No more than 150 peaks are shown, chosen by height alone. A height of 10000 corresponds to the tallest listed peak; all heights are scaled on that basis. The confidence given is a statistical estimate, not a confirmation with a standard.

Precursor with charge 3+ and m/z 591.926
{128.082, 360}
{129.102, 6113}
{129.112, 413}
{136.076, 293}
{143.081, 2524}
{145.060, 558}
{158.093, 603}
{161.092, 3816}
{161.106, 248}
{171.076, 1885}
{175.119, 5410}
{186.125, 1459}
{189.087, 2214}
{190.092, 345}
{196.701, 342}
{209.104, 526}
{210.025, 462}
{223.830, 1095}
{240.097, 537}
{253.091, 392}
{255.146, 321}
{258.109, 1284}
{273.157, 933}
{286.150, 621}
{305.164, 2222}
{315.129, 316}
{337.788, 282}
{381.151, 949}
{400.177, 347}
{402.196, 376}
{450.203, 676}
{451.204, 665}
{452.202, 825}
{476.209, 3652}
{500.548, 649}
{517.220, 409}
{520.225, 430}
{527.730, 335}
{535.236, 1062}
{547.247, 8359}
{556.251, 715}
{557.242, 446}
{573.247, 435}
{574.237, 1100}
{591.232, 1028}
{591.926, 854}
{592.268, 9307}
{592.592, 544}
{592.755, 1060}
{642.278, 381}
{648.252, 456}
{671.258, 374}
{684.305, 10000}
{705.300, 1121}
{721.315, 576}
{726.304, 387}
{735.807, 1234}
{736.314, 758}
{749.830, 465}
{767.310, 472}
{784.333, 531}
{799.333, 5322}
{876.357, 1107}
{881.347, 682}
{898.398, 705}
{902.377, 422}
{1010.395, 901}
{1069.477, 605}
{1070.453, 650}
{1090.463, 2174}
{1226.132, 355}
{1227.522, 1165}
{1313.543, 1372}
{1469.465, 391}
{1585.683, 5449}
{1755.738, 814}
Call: STSGKEDGNVDHAGDER
Estimated probability: 0.99
Molecular formula: C68H108N24O32
Calculated monoisotopic mass: 1772.7561 Da
Backbone bonds with an ion: 12 of 16
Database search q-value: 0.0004
Source protein: Protein MSN5 (MSN5, P52918)
Species: Saccharomyces cerevisiae
Measured neutral mass: 1772.756 Da
Assigned peaks:
129.11 → immonium R
145.06 → int(SG)
158.09 → y1-17
161.09 → a2
171.08 → b2-18
175.12 → y1
186.13 → int(GK)
189.09 → b2
190.09 → b2 isotope
209.10 → int(HA)
253.09 → int(DH)
255.15 → int(SGK-18)
258.11 → b3-18
273.16 → int(SGK)
286.15 → y2-18
315.13 → b4-18
381.15 → int(DHAG)
402.20 → int(SGKE)
476.21 → y4
535.24 → y10^2+
547.25 → y5
573.25 → b6-17
591.93 → parent^3+
684.31 → y6
705.30 → b7
721.32 → y13^2+
735.81 → b15^2+
736.31 → b15^2+ isotope
749.83 → y14^2+
784.33 → y15-18^2+
799.33 → y7
898.40 → y8
1069.48 → y10
1090.46 → b11
1227.52 → b12
1313.54 → y12
1585.68 → y15

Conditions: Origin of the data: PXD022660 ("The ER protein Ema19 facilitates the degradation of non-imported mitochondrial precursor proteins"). The study covers Chlamydomonas reinhardtii and Saccharomyces cerevisiae. Recorded for this sample: material: cell lysate; medium: full medium with 2% glucose; extract: GFP-Trap co-immunoprecipitation, on-bead tryptic digest. Digestion protease: trypsin. Spectra from Q Exactive HF. Fragment peaks have been charge-reduced to 1+ wherever their charge could be determined.